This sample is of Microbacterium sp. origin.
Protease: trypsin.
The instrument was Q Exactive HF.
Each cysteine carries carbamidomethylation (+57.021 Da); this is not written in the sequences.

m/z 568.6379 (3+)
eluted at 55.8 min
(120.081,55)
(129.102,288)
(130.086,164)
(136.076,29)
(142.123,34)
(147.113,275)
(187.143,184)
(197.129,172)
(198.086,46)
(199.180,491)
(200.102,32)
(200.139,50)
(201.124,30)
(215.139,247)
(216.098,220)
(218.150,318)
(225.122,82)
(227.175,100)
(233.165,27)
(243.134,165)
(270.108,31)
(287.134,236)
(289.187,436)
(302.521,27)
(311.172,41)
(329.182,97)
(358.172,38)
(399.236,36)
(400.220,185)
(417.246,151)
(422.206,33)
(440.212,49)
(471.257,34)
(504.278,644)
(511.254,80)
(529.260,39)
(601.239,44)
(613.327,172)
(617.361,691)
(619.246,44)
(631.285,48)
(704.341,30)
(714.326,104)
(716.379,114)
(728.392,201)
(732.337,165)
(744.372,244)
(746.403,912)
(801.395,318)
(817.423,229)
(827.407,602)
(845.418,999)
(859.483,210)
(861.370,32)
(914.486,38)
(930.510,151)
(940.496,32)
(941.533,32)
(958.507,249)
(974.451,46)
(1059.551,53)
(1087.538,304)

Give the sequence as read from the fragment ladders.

Precursor at m/z 568.6379 and 3+, hence neutral mass 1702.892 Da.

y ladder, starting at 19.018 for water plus a proton, read from the C-terminus:
y1 147.113: +128.095 = K
y2 218.150: +71.037 = A
y3 289.187: +71.037 = A
y4 417.246: +128.059 = Q
y5 504.278: +87.032 = S
y6 617.361: +113.083 = L/I
y7 746.403: +129.042 = E
y8 859.483: +113.080 = L/I
From: last y ion; to: whole peptide (MH+); difference: 844.42 = an unassigned stretch

b ladder as read from the N-terminus, with a proton (1.007) as the base:
b2 227.175: +226.168 = a mass that would fit L/I + L/I
b? 613.327: +386.152 = an unassigned stretch
b? 744.372: +131.045 = M
b? 845.418: +101.046 = T
b? 958.507: +113.089 = L/I
b? 1087.538: +129.031 = E

Sequence with mass gaps: <gap 226.168><gap 386.152>MTLELSQAAK. Read L as L or I.

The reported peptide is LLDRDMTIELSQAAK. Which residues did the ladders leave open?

226.168 = LL (calculated 226.168)
386.152 = DRD (calculated 386.155)
Its calculated mass is 1702.892 Da, and the precursor gives 1702.892.

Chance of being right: 99%
Identified fragments: y1 (147.113), y2 (218.150), y3 (289.187), y4 (417.246), y5 (504.278), y6 (617.361), y7 (746.403), y8 (859.483), b2 (227.175), b5 (613.327), b6 (744.372), b7 (845.418), b8 (958.507), b9 (1087.538), y1-H2O (129.102), y1-NH3 (130.086), y2-H2O (200.139), y2-NH3 (201.124), y4-H2O (399.236), y4-NH3 (400.220), y7-H2O (728.392), b7-H2O (827.407), b8-H2O (940.496), a2 (199.180), a6 (716.379), a7 (817.423), a8 (930.510), a9 (1059.551), int(TI-CO) (187.143), int(TI-H2O) (197.129), int(SQ-H2O) (198.086), int(QA) (200.102), int(TI) (215.139), int(SQ) (216.098), int(IE-H2O) (225.122), int(IE) (243.134), int(SQA) (287.134), int(LSQ-H2O) (311.172), int(LSQ) (329.182), int(SQAA) (358.172)